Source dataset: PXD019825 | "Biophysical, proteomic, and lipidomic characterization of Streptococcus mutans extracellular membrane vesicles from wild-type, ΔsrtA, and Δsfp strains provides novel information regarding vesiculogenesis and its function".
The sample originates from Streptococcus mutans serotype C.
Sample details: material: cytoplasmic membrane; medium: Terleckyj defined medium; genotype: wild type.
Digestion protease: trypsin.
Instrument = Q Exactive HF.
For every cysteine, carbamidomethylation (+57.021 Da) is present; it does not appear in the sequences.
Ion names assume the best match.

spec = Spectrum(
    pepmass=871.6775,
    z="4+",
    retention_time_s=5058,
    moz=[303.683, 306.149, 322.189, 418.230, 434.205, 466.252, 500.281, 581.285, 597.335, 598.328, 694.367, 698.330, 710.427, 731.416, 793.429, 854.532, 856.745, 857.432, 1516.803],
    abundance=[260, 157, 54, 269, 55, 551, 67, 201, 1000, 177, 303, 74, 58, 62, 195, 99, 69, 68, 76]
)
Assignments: 322.189 b3, 466.252 y4, 581.285 y5, 694.367 y6, 698.330 b6, 793.429 y7
Peptide candidates: {"ALHDNFSIKEGLM(+15.99)TTIHAYTGDQMVLDGPHR": "40%", "ALHDNFSIKEGLMTTIHAYTGDQM(+15.99)VLDGPHR": "15%"}
Precursor neutral mass: 3482.681 Da